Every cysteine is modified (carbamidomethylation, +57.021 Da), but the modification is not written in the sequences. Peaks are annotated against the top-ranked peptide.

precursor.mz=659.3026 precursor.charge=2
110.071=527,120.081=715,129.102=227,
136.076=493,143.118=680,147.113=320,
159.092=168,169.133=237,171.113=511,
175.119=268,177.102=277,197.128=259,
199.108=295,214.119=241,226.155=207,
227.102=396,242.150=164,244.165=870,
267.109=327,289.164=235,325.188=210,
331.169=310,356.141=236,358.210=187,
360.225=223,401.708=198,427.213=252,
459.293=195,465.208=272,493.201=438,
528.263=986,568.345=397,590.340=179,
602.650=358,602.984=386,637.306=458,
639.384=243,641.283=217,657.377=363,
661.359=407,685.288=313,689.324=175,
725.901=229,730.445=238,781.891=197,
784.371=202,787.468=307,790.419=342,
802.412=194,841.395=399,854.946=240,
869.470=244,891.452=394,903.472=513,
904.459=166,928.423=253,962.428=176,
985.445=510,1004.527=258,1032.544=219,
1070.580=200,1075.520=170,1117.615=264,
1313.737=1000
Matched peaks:
ion	m/z
y1	175.119
y3	289.164
y7	637.306
y8	784.371
y9	841.395
y10	928.423
y11	985.445
Imm-F	120.081
Hits:
* AGGFGSGFGGSFGGR (90%)
Elemental formula: C58H80N18O18
Cleavages seen: 7 of 14
Taxon: Bos taurus
Observed mass: 1316.591 Da
Order not shown by the fragments: A1-F4, G9-F12

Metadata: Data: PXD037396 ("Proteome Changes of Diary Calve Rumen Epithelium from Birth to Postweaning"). The sample is from Bos taurus. The sample: strain: Holstein; material: rumen epithelium. enzyme=trypsin. How were the spectra acquired? On Q Exactive HF, using HCD.